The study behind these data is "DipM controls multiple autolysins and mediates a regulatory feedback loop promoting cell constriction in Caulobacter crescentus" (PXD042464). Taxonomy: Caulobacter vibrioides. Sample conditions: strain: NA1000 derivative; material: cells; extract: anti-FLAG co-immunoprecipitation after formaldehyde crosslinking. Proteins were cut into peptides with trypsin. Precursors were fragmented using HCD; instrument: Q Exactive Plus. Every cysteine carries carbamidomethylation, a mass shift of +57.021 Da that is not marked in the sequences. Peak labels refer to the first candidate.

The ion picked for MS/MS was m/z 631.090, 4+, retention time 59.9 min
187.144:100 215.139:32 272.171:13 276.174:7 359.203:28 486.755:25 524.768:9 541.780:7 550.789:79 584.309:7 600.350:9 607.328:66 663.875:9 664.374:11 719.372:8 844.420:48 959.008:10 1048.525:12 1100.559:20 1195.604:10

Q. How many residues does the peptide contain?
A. Length: 23 residues.

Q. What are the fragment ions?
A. 187.144 is a(2); 550.789 is y(10)(2+); 607.328 is y(11)(2+); 844.420 is y(7); 215.139 is b(2); 359.203 is y(3); 486.755 is y(8)(2+); 1100.559 is y(10); 272.171 is y(2); 1048.525 is b(10); 664.374 is y(12)(2+)+i; 959.008 is y(18)(2+); 1195.604 is b(11); 600.350 is y(5); 663.875 is y(12)(2+); 524.768 is b(10)(2+); 719.372 is b(7); 541.780 is y(10)-18(2+)

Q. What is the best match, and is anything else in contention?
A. TLDFKGGLDTFLLGAKDEQLSPR (secure)

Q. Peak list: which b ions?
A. b2, b7, b10 and b11.

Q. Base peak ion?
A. At m/z 187.144 the ion is a(2), which denotes the first 2 residues (TL), charge 1+, minus CO.

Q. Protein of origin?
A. Large ribosomal subunit protein bL28 (rpmB, B8H0R5), residues 58 to 80.

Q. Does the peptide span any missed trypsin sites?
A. Count: 2. Location: after K5 and K16.